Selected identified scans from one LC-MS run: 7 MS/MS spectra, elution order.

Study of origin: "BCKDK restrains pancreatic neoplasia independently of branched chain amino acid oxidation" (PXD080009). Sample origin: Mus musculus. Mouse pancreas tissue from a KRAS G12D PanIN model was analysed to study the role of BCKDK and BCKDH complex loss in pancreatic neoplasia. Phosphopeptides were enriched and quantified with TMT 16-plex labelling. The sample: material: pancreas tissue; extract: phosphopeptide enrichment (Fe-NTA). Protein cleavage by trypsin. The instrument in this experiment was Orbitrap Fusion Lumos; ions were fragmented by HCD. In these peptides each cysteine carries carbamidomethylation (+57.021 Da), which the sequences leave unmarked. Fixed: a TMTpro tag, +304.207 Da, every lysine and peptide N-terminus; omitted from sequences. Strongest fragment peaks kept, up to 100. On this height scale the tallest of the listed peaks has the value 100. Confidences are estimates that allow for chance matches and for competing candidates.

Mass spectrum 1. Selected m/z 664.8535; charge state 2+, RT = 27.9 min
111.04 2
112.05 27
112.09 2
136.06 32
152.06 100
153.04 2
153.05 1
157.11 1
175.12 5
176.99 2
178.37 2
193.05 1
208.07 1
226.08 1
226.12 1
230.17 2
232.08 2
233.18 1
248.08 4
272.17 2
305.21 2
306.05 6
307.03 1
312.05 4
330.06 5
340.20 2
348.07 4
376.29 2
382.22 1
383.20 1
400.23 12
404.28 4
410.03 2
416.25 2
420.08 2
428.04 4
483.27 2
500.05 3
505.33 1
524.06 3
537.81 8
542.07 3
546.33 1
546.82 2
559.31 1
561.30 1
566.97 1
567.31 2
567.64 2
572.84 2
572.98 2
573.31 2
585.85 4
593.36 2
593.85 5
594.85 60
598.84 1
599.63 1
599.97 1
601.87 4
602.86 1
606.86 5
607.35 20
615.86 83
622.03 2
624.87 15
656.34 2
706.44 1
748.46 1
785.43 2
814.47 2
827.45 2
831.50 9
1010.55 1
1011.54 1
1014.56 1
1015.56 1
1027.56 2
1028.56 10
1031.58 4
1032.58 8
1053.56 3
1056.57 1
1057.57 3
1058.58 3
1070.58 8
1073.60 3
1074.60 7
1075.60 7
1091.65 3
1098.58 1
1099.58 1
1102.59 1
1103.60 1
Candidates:
- VTSRT[Phospho]PQR, 98%
Chemical formula: C46[13C]7H95N16[15N]2O19P; Precursor error: -0.7 ppm; Share of listed intensity explained: 23%; Cleavages seen: 5 of 7; Protein: Serine/arginine repetitive matrix protein 2 (Srrm2, Q8BTI8); Position in protein: 915-922; Taxon: Mus musculus; Precursor neutral mass: 1327.692 Da
Fragment ions: 175.12: y(1), 400.23: y(3), 404.28: b(1), 505.33: b(2), 748.46: b(4), 157.11: y(1)-H2O, 382.22: y(3)-H2O, 383.20: y(3)-NH3, 483.27: y(4)-H3PO4, 827.45: y(7)-H3PO4, 831.50: b(5)-H3PO4, 416.25: b(5)-H3PO4²⁺, 376.29: a(1), 615.86: p-H3PO4²⁺, 656.34: p-NH3²⁺, 112.09: imm(R-NH3), 305.21: cleaved tag

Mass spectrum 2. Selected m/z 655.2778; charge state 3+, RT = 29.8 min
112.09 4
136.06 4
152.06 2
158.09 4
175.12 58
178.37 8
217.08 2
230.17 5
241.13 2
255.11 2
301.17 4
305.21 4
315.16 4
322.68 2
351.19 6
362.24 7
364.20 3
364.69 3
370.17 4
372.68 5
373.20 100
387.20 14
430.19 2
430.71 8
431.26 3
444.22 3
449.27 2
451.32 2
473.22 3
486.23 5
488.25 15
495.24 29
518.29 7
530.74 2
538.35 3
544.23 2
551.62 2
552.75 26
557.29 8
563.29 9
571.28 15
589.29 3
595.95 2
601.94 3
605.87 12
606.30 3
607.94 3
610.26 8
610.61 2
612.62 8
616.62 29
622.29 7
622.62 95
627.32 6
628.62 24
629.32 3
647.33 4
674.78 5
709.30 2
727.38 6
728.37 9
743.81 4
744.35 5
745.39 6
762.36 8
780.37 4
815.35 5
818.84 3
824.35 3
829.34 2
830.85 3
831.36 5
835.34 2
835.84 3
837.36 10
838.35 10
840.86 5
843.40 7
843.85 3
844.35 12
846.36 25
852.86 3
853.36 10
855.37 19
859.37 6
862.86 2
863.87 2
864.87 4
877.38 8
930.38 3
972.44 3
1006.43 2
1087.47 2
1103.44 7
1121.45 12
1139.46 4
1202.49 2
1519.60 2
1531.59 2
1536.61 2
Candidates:
- GSS[Phospho]EDDEDTRTPDR, 98%
Chemical formula: C67[13C]7H120N21[15N]2O37P; Precursor error: -0.7 ppm; Share of listed intensity explained: 60%; Cleavages seen: 12 of 13; Protein: LEM domain-containing protein 2 (Lemd2, Q6DVA0); Position in protein: 148-161; Taxon: Mus musculus; Precursor neutral mass: 1962.812 Da
Fragment ions: 175.12: y(1), 387.20: y(3), 488.25: y(4), 322.68: y(5)²⁺, 745.39: y(6), 373.20: y(6)²⁺, 430.71: y(7)²⁺, 495.24: y(8)²⁺, 552.75: y(9)²⁺, 610.26: y(10)²⁺, 674.78: y(11)²⁺, 362.24: b(1), 449.27: b(2), 158.09: y(1)-NH3, 370.17: y(3)-NH3, 627.32: y(5)-NH3, 727.38: y(6)-H2O, 728.37: y(6)-NH3, 364.20: y(6)-H2O²⁺, 364.69: y(6)-NH3²⁺, 843.40: y(7)-NH3, 972.44: y(8)-NH3, 486.23: y(8)-H2O²⁺, 1087.47: y(9)-NH3, 544.23: y(9)-NH3²⁺, 1202.49: y(10)-NH3, 709.30: y(12)-H3PO4²⁺, 431.26: b(2)-H2O, 518.29: b(3)-H3PO4, 647.33: b(4)-H3PO4, 762.36: b(5)-H3PO4, 877.38: b(6)-H3PO4, 1006.43: b(7)-H3PO4, 1121.45: b(8)-H3PO4, 846.36: b(13)-H3PO4²⁺, 622.62: p-H3PO4³⁺, 217.08: internal DT, 112.09: imm(R-NH3), 305.21: cleaved tag

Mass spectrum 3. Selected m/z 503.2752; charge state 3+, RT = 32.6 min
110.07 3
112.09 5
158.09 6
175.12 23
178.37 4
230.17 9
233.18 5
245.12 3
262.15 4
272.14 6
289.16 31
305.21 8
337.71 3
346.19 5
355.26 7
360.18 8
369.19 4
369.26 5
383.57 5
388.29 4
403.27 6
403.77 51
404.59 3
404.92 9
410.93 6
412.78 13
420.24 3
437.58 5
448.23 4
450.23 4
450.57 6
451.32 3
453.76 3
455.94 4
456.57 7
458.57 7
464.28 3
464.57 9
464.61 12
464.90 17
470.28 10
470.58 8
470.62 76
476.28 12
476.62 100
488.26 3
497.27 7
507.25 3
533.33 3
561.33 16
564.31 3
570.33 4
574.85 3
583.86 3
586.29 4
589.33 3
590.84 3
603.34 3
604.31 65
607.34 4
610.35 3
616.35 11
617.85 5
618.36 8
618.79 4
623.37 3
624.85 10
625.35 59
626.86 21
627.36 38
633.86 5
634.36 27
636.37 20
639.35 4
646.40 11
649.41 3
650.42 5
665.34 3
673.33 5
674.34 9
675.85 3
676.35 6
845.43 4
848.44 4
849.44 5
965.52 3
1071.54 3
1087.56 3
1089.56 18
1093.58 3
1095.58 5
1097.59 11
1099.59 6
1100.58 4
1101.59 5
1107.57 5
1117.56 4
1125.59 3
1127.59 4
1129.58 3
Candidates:
- KS[Phospho]PGSTSR, 99%
Chemical formula: C48[13C]14H109N14[15N]4O22P; Precursor error: -1.0 ppm; Share of listed intensity explained: 27%; Cleavages seen: 6 of 7; Precursor neutral mass: 1506.804 Da
Fragment ions: 175.12: y(1), 262.15: y(2), 450.23: y(4), 507.25: y(5), 604.31: y(6), 369.26: b(1)²⁺, 158.09: y(1)-NH3, 245.12: y(2)-NH3, 586.29: y(6)-H2O, 673.33: y(7)-H3PO4, 403.77: b(2)-H3PO4²⁺, 564.31: b(5)-H2O²⁺, 574.85: b(6)-H3PO4²⁺, 470.62: p-H3PO4³⁺, 497.27: p-H2O³⁺, 112.09: imm(R-NH3), 305.21: cleaved tag

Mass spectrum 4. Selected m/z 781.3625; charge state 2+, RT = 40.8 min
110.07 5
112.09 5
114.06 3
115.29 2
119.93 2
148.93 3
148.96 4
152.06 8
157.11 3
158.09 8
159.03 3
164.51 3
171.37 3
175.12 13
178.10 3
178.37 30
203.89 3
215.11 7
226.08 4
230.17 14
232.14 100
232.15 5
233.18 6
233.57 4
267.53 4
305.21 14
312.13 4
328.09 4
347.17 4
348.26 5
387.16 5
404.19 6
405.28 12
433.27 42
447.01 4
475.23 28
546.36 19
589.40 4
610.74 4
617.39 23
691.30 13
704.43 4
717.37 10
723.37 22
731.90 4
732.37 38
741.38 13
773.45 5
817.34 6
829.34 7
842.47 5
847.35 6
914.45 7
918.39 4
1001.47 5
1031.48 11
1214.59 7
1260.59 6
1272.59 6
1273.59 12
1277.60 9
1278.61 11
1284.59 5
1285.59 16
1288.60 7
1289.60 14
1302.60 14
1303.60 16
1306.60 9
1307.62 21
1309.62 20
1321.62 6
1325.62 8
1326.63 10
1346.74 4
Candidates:
- QLASS[Phospho]SEAGDGR, 95%
Chemical formula: C53[13C]7H102N17[15N]2O27P; Precursor error: -0.1 ppm; Share of listed intensity explained: 48%; Cleavages seen: 10 of 11; Protein: Protein HEG homolog 1 (Heg1, E9Q7X6); Position in protein: 397-408; Taxon: Mus musculus; Precursor neutral mass: 1560.710 Da
Fragment ions: 175.12: y(1), 232.14: y(2), 347.17: y(3), 404.19: y(4), 475.23: y(5), 691.30: y(7), 433.27: b(1), 546.36: b(2), 617.39: b(3), 704.43: b(4), 157.11: y(1)-H2O, 158.09: y(1)-NH3, 215.11: y(2)-NH3, 387.16: y(4)-NH3, 847.35: y(9)-H3PO4, 918.39: y(10)-H3PO4, 1031.48: y(11)-H3PO4, 773.45: b(5)-H3PO4, 405.28: a(1), 589.40: a(3), 732.37: p-H3PO4²⁺, 112.09: imm(R-NH3), 305.21: cleaved tag

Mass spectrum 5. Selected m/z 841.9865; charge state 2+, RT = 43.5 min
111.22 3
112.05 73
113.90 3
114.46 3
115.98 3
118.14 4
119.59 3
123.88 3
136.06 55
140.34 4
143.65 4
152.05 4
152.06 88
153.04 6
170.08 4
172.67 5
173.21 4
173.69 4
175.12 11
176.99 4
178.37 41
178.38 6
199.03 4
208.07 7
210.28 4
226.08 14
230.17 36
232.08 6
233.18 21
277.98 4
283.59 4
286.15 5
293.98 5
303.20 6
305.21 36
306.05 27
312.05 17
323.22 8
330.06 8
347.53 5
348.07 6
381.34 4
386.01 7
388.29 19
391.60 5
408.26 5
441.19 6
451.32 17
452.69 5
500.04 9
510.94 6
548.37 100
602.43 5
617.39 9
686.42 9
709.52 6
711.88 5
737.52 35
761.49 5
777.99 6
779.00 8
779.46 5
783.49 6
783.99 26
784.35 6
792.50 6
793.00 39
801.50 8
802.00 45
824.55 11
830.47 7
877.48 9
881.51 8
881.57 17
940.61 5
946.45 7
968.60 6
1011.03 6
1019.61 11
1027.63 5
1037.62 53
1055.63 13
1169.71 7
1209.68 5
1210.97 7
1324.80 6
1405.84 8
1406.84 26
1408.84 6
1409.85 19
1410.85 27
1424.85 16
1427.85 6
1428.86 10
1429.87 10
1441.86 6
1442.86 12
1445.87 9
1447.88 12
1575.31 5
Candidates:
- KSGSS[Phospho]PK, 99%
Chemical formula: C52[13C]21H127N12[15N]6O23P; Precursor error: -0.1 ppm; Share of listed intensity explained: 26%; Cleavages seen: 6 of 6; Protein: Bcl-2-associated transcription factor 1 (Bclaf1, Q8K019); Position in protein: 879-885; Taxon: Mus musculus; Precursor neutral mass: 1681.958 Da
Fragment ions: 451.32: y(1), 548.37: y(2), 946.45: y(6), 737.52: b(1), 824.55: b(2), 881.57: b(3), 968.60: b(4), 617.39: y(3)-H3PO4, 1037.62: b(5)-H3PO4, 709.52: a(1), 940.61: a(4), 793.00: p-H3PO4²⁺, 305.21: cleaved tag

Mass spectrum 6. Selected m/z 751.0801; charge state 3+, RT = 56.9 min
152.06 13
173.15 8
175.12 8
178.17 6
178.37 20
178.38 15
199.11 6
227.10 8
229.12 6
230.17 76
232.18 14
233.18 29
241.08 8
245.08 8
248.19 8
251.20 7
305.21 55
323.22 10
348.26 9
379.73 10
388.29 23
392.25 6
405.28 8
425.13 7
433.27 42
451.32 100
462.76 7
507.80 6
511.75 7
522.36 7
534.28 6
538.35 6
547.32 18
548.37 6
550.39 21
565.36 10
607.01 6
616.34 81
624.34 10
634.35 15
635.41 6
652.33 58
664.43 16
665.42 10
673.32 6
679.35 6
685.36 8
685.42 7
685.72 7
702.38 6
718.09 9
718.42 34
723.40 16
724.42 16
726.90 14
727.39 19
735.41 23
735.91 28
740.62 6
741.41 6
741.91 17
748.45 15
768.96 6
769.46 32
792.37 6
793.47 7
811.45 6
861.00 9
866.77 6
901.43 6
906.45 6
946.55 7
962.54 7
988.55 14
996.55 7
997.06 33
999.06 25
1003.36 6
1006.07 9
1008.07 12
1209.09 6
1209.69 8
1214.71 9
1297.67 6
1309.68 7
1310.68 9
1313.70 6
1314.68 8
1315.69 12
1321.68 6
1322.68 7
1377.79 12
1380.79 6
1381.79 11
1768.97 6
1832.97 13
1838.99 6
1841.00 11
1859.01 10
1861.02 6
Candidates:
- QNS[Phospho]PAGSKENVK, 98%
Chemical formula: C75[13C]21H163N20[15N]6O32P; Precursor error: -0.3 ppm; Share of listed intensity explained: 30%; Cleavages seen: 8 of 11; Protein: Ataxin-2 (Atxn2, O70305); Position in protein: 725-736; Taxon: Mus musculus; Precursor neutral mass: 2250.218 Da
Fragment ions: 451.32: y(1), 550.39: y(2), 664.43: y(3), 793.47: y(4), 685.42: y(7)²⁺, 769.46: y(9)²⁺, 433.27: b(1), 547.32: b(2), 861.00: y(11)-H3PO4²⁺, 616.34: b(3)-H3PO4, 405.28: a(1), 718.42: p-H3PO4³⁺, 305.21: cleaved tag

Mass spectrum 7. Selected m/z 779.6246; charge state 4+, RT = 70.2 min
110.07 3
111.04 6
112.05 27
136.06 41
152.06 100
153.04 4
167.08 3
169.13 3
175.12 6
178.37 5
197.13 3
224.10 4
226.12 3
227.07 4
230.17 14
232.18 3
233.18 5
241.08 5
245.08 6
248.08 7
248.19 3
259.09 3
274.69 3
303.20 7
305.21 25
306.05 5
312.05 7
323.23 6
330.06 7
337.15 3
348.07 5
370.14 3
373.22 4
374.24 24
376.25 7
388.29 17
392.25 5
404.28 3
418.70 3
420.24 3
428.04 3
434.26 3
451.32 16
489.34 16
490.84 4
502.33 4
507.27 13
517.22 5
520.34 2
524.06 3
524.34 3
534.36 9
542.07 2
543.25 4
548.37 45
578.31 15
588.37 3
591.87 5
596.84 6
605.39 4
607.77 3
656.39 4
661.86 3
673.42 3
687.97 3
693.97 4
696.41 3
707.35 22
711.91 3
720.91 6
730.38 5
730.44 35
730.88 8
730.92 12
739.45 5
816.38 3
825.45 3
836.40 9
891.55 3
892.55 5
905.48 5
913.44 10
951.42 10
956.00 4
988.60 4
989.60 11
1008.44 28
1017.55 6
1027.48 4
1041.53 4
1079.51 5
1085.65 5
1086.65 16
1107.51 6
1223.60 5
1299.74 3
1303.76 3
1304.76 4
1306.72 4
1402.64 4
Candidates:
- SDAEEDGVTGS[Phospho]QDEEDSKPK, 95%
Chemical formula: C107[13C]21H207N26[15N]6O54P; Precursor error: -0.2 ppm; Share of listed intensity explained: 29%; Cleavages seen: 15 of 19; Protein: Calnexin (Canx, P35564); Position in protein: 553-572; Taxon: Mus musculus; Precursor neutral mass: 3114.469 Da
Fragment ions: 451.32: y(1), 548.37: y(2), 274.69: y(2)²⁺, 490.84: y(3)²⁺, 534.36: y(4)²⁺, 591.87: y(5)²⁺, 656.39: y(6)²⁺, 720.91: y(7)²⁺, 392.25: b(1), 507.27: b(2), 578.31: b(3), 707.35: b(4), 836.40: b(5), 951.42: b(6), 1008.44: b(7), 1107.51: b(8), 711.91: y(7)-H2O²⁺, 905.48: y(11)-H3PO4²⁺, 956.00: y(12)-H3PO4²⁺, 1079.51: a(8), 305.21: cleaved tag